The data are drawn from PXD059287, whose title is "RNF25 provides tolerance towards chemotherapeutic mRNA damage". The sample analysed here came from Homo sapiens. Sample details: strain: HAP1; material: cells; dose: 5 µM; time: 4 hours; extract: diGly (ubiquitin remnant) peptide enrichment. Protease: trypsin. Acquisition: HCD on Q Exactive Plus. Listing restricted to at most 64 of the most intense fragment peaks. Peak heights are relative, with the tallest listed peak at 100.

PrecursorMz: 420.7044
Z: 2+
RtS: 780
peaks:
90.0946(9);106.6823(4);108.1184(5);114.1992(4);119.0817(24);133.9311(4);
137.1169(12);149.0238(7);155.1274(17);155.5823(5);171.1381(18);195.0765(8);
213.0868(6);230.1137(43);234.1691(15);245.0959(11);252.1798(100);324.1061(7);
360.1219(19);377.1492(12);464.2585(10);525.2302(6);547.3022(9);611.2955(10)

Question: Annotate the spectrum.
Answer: y1 (155.1274) | y2 (252.1798) | y4 (464.2585) | y5 (611.2955) | b2 (230.1137) | b3 (377.1492) | y1-H2O (137.1169) | y2-H2O (234.1691) | b2-NH3 (213.0868) | b3-NH3 (360.1219) | b5-CH4SO (525.2302) | internal M(ox)P (245.0959)

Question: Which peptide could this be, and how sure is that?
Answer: TQM(ox)PDPK(+8)
P(correct): 0.99